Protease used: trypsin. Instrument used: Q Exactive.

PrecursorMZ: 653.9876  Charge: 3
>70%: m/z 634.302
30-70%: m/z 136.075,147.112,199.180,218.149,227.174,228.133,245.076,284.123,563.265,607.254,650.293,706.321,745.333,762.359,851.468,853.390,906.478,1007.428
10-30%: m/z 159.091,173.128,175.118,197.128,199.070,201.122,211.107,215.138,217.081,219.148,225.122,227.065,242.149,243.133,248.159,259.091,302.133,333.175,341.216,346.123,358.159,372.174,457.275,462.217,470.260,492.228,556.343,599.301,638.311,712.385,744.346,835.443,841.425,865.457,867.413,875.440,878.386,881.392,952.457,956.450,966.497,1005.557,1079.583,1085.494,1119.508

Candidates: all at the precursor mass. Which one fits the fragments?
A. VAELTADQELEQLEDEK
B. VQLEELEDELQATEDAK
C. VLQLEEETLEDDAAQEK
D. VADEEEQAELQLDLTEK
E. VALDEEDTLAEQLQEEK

Option B, VQLEELEDELQATEDAK. How many b and y ions match? 1 for A, 17 for B, 5 for C, 1 for D and 1 for E.

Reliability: 0.99
Assignments:
| m/z | ion |
|---|---|
| 147.112 | y1 |
| 201.122 | y2-17 |
| 211.107 | b2-17 |
| 215.138 | internal-LE-28 |
| 217.081 | internal-ED-28 |
| 218.149 | y2 |
| 225.122 | internal-LE-18 |
| 227.065 | internal-ED-18 |
| 228.133 | b2 |
| 242.149 | internal-QL |
| 243.133 | internal-LE |
| 245.076 | internal-ED |
| 259.091 | internal-EE |
| 284.123 | internal-ATE-18 |
| 302.133 | internal-ATE |
| 333.175 | y3 |
| 341.216 | b3 |
| 346.123 | internal-TED |
| 358.159 | internal-LED |
| 372.174 | internal-LEE |
| 462.217 | y4 |
| 470.260 | b4 |
| 563.265 | y5 |
| 599.301 | b5 |
| 634.302 | y6 |
| 712.385 | b6 |
| 744.346 | y7-18 |
| 745.333 | y7-17 |
| 762.359 | y7 |
| 841.425 | b7 |
| 875.440 | y8 |
| 956.450 | b8 |
| 1085.494 | b9 |
| 1119.508 | y10 |
Probably mixed in: KFMQDPMEVFVDDETK/3 at m/z 653.63, with y2 248.159, y4 492.228, y5 607.254, b5 650.293, y6 706.321, y7 853.390, b7 878.386, y8 952.457, b8 1007.428